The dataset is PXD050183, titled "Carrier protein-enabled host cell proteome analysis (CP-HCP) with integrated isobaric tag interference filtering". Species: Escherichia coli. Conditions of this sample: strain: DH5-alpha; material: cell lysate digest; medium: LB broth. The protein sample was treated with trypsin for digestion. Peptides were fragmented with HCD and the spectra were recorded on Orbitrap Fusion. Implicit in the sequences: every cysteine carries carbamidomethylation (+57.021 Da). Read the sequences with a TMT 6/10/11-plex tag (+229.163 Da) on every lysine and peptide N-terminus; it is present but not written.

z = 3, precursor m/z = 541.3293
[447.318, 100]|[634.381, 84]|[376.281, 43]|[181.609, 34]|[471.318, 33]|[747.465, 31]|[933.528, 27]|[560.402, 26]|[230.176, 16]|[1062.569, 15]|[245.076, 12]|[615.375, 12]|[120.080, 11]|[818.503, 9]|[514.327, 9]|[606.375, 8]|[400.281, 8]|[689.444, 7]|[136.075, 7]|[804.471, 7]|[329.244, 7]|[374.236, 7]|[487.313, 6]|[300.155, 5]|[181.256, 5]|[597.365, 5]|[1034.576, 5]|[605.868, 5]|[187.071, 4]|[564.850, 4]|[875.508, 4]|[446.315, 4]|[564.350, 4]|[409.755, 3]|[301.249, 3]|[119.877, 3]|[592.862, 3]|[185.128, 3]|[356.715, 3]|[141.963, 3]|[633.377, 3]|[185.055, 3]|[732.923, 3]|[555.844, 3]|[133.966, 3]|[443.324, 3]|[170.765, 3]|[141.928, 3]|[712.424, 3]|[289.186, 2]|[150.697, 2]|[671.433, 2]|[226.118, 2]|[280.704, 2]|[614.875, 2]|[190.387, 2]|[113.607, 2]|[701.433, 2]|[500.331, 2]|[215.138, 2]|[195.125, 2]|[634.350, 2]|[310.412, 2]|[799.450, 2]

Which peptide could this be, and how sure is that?
VAAYLADEIAK (prob. 99%)

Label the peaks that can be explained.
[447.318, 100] y2|[634.381, 84] b4|[376.281, 43] y1|[181.609, 34] none|[471.318, 33] b3|[747.465, 31] b5|[933.528, 27] b7|[560.402, 26] y3|[230.176, 16] none|[1062.569, 15] b8|[245.076, 12] none|[615.375, 12] none|[120.080, 11] none|[818.503, 9] b6|[514.327, 9] none|[606.375, 8] none|[400.281, 8] b2|[689.444, 7] y4|[136.075, 7] imm. Y|[804.471, 7] y5|[329.244, 7] b1|[374.236, 7] none|[487.313, 6] none|[300.155, 5] none|[181.256, 5] none|[597.365, 5] none|[1034.576, 5] a8|[605.868, 5] none|[187.071, 4] int. AD|[564.850, 4] none|[875.508, 4] y6|[446.315, 4] none|[564.350, 4] none|[409.755, 3] none|[301.249, 3] a1|[119.877, 3] none|[592.862, 3] none|[185.128, 3] int. LA|[356.715, 3] none|[141.963, 3] none|[633.377, 3] none|[185.055, 3] none|[732.923, 3] none|[555.844, 3] none|[133.966, 3] none|[443.324, 3] a3|[170.765, 3] none|[141.928, 3] none|[712.424, 3] none|[289.186, 2] none|[150.697, 2] none|[671.433, 2] y4-H2O|[226.118, 2] none|[280.704, 2] y3^2|[614.875, 2] none|[190.387, 2] none|[113.607, 2] none|[701.433, 2] none|[500.331, 2] none|[215.138, 2] none|[195.125, 2] none|[634.350, 2] none|[310.412, 2] none|[799.450, 2] none

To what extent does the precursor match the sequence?
Error in ppm: +10.4 (calculated m/z 541.3237).

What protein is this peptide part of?
Glutamate decarboxylase alpha (gadA, P58228), residues 349 to 359 (other genes whose proteins hold it: 1).